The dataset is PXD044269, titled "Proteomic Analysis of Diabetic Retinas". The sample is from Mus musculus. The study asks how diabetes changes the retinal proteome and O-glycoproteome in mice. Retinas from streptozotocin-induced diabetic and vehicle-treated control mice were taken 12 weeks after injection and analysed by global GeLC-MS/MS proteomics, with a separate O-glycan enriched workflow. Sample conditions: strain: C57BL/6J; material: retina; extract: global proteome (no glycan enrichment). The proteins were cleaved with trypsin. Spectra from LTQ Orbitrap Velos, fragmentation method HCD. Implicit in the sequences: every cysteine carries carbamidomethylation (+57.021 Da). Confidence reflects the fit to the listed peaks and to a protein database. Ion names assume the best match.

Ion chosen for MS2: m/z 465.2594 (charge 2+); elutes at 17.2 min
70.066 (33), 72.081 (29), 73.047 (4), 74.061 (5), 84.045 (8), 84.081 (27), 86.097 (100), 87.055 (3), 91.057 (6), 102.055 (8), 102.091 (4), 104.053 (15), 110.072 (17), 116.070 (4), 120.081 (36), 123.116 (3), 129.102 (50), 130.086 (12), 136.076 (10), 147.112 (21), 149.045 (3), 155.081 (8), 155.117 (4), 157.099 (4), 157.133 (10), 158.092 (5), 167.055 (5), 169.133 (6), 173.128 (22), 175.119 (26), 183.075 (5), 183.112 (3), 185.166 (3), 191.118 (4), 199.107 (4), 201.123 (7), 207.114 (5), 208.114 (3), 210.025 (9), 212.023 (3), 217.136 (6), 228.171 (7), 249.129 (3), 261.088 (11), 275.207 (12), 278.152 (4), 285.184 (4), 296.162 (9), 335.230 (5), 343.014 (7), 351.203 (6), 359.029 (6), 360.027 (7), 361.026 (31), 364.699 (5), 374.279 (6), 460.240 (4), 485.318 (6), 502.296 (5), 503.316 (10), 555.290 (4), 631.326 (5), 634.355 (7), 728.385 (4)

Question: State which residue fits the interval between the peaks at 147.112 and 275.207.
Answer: Taking the difference yields 128.095, in agreement with lysine (K), residue mass 128.095.

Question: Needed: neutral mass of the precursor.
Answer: 928.504 Da. Working: subtract the proton mass 1.00728 from the m/z, then multiply by 2.

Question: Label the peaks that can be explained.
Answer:
147.112  y1
275.207  y2
374.279  y3
503.316  y4
634.355  y5
183.075  b2
296.162  b3
129.102  y1-H2O
130.086  y1-NH3
278.152  b3-H2O
84.045  a1
155.081  a2
72.081  immonium V
84.081  immonium K-NH3
86.097  immonium L/I
102.055  immonium E
104.053  immonium M

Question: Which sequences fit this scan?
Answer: [Gln->pyro-Glu]-QALMEVKK (0.99)

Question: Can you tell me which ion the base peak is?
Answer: That's immonium L/I at m/z 86.097, in other words the immonium ion of leucine or isoleucine.